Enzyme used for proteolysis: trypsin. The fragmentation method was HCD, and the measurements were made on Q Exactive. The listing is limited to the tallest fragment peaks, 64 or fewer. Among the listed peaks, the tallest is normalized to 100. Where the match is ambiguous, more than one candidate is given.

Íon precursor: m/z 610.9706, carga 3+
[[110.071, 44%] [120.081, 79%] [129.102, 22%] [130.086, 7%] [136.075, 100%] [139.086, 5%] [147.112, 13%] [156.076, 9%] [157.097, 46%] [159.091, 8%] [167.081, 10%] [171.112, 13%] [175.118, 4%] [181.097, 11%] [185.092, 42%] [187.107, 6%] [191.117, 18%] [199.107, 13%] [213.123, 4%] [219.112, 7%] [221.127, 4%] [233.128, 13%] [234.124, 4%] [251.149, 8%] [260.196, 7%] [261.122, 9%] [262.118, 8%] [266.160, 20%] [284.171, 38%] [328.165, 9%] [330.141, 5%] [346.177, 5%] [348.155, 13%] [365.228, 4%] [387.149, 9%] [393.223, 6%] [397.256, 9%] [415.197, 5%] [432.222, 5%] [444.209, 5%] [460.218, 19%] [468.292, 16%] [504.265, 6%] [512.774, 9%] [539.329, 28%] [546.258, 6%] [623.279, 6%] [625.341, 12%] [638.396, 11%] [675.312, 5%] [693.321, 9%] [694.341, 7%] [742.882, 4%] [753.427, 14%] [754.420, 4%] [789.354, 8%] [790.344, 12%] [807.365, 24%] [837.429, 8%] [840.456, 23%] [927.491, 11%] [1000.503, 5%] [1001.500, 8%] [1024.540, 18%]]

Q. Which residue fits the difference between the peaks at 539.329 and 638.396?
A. The gap comes to 99.067. The residue that fits is valine (V), residue mass 99.068.

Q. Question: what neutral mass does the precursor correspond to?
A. 1829.890 Da, which is the difference m/z − 1.00728 multiplied by 3.

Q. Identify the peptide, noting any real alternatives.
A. SPYPTFNPSSDVAALHK
Estimated confidence: confident

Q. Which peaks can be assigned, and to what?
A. immonium H (110.071), immonium F (120.081), y1-H2O (129.102), y1-NH3 (130.086), immonium Y (136.075), y1 (147.112), a2 (157.097), b2-H2O (167.081), int(VA) (171.112), int(PT-H2O) (181.097), b2 (185.092), int(PT) (199.107), int(PY-CO) (233.128), int(FN-CO) (234.124), int(LH) (251.149), int(PY) (261.122), int(FN) (262.118), y2-H2O (266.160), y2 (284.171), int(PTF-H2O) (328.165), b3-H2O (330.141), int(PTF) (346.177), b3 (348.155), int(PSSD) (387.149), int(AALH) (393.223), y3 (397.256), int(PTFN) (460.218), y4 (468.292), y10-NH3++ (504.265), y10++ (512.774), y5 (539.329), b5 (546.258), y6 (638.396), b6-H2O (675.312), b6 (693.321), y7 (753.427), b7-H2O (789.354), b7-NH3 (790.344), b7 (807.365), y8 (840.456), y9 (927.491), y10 (1024.540)

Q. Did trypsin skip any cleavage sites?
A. No, none.

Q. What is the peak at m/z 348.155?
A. For m/z 348.155, the assignment is b3: the first 3 residues (SPY), charge 1+.

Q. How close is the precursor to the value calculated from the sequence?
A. Against the calculated m/z of 610.9722, the error is -2.6 ppm.